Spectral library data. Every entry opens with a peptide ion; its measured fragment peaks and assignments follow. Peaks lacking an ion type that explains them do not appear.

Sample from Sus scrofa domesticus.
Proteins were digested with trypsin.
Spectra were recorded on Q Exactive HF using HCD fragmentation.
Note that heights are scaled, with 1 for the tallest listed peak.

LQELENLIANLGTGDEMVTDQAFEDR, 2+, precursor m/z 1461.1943
242.15:0.311 b2 / 290.15:0.194 y2 /
371.19:0.377 b3 / 419.19:0.146 y3 /
484.28:0.181 b4 / 566.25:0.248 y4 /
637.30:0.207 y5 / 710.33:0.435 b6-NH3 /
727.37:0.168 b6 / 748.33:0.164 y6-NH3 /
765.35:0.746 y6 / 823.43:0.215 b7-NH3 /
840.45:0.476 b7 / 880.37:0.247 y7 /
953.53:0.196 b8 / 981.43:0.574 y8 /
1080.49:0.284 y9 / 1211.54:0.205 y10 /
1234.67:0.154 b11-NH3 / 1251.68:0.175 b11 /
1340.58:0.361 y11 / 1512.63:0.361 y13 /
1613.68:0.224 y14 / 1670.70:1.000 y15 /
1783.79:0.335 y16 / 1880.81:0.146 y17-NH3 /
1897.81:0.355 y17 / 1951.82:0.175 y18-NH3 /
1968.88:0.781 y18 / 2081.97:0.292 y19
Estimated probability: 99%

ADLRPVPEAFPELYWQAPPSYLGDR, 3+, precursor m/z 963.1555
199.11:0.048 internal PE-CO / 227.10:0.175 internal PE /
315.15:0.056 internal WQ / 340.19:0.115 internal PEL /
347.17:0.041 y3 / 452.73:0.258 y8 2+ /
475.26:0.049 b9 2+ / 652.38:0.059 b6 /
710.35:0.052 y6 / 807.40:0.151 y7 /
878.48:0.055 b8 / 886.45:0.051 y8-H2O /
887.43:0.062 y8-NH3 / 904.45:1.000 y8 /
949.51:0.113 b9 / 975.49:0.404 y9 /
992.50:0.042 b17 2+ / 1068.59:0.081 a10 /
1086.53:0.082 y10-NH3 / 1096.58:0.326 b10 /
1103.55:0.179 y10 / 1289.63:0.149 y11 /
1322.68:0.131 b12 / 1435.76:0.091 b13 /
1452.70:0.074 y12 / 1570.84:0.066 a14 /
1598.83:0.144 b14
Estimated probability: 99%